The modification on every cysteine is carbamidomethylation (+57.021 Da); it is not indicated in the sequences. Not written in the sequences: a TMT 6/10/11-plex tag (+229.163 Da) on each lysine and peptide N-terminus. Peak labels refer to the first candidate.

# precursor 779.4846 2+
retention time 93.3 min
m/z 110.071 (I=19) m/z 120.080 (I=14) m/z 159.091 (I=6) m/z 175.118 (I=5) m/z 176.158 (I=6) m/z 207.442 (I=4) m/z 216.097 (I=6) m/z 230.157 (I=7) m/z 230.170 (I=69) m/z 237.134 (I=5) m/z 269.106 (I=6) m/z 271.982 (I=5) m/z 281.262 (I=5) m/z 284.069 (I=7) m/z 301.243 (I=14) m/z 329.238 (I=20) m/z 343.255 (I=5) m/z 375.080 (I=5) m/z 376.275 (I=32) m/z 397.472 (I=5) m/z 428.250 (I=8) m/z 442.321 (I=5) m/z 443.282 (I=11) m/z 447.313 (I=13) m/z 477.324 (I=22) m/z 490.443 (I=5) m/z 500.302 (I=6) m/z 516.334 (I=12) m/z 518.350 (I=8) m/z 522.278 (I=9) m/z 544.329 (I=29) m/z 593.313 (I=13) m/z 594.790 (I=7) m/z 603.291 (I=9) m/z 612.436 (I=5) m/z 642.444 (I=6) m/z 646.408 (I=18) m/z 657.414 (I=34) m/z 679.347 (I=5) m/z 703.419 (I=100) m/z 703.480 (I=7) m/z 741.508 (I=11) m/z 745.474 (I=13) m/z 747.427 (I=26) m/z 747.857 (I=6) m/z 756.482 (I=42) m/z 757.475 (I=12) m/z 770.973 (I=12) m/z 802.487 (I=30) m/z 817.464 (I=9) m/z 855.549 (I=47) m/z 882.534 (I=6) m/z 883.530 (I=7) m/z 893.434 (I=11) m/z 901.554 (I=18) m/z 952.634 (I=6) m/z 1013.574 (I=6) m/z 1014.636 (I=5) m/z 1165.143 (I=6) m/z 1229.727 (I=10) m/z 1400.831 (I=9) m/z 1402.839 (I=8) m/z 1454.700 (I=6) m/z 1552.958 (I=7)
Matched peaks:
* 376.275 = y1
* 477.324 = y2
* 703.419 = y4
* 802.487 = y5
* 901.554 = y6
* 1014.636 = y7
* 1229.727 = y9
* 329.238 = b1
* 443.282 = b2
* 544.329 = b3
* 657.414 = b4
* 756.482 = b5
* 855.549 = b6
* 301.243 = a1
* 516.334 = a3
* 770.973 = precursor-NH3^2+
* 216.097 = internal NT
* 428.250 = internal NTIV
* 230.170 = cleaved tag
Ranked matches: {"VNTIVVPETK": 0.99}
PTMs: only the fixed ones | Monoisotopic mass: 1556.9543 Da | Error: +0.2 ppm | Bond coverage: 8 of 9 | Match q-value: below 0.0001 | Protein match: Cadherin domain-containing protein (CDHR5, A0ABI7W6L3) | Protein positions: 129-138 | Order not shown by the fragments: P7-E8

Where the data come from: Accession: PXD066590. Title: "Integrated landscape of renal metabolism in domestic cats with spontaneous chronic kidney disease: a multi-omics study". Organism(s): Felis catus. Sample details: material: kidney cortex. The digestion used trypsin. MS used: Orbitrap Fusion Lumos.